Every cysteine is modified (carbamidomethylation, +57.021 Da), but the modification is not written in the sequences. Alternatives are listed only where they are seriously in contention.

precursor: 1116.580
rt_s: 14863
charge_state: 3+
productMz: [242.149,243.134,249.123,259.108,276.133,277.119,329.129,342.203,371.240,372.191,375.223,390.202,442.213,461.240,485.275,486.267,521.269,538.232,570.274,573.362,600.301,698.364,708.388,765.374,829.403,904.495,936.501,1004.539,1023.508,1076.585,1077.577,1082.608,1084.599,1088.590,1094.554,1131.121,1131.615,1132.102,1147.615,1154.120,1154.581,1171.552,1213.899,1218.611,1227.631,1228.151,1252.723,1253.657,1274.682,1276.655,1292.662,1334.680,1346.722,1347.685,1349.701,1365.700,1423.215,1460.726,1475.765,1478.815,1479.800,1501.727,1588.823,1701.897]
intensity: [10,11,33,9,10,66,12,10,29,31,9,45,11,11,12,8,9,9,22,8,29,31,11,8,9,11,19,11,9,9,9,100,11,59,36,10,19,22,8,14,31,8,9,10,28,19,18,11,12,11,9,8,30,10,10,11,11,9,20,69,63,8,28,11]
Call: EFLLDFQFMPACIQKPEGLPPISDVVLDK via the M+1 peak (more likely than not); or EFLLDFQ(+0.98)FMPACIQKPEGLPPISDVVLDK (less likely)
The extra dalton could be deamidation or an isotope peak.
Peak assignments under the best match: y10 at 1082.61 | y14 at 1478.82 | b2 at 277.12 | y20^2 at 1088.59 | b3 at 390.20 | a2 at 249.12 | int(PACIQK) at 698.36 | b3-H2O at 372.19 | b5-H2O at 600.30 | y22^2 at 1227.63 | int(PACIQ) at 570.27 | y12 at 1252.72 | y21^2 at 1154.12 | int(PAC) at 329.13 | b4-H2O at 485.28 | int(PACI) at 442.21 | y18^2 at 1004.54 | int(FQ) at 276.13 | int(LLD) at 342.20 | int(IQ) at 242.15 | y3 at 375.22 | int(DFQF) at 538.23 | b2-H2O at 259.11 | b9 at 1171.55 | b6 at 765.37 | y5 at 573.36

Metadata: The origin of the sample is Homo sapiens. Recorded for this sample: strain: OVISE; material: cultured cells; genotype: ARID1A mutant with tet-inducible wild-type ARID1A; treatment: doxycycline (ARID1A induction); dose: 1 µg/ml; time: 96 h; medium: RPMI 1640 with 10% fetal calf serum. Digested with trypsin. Ion dissociation was performed by HCD.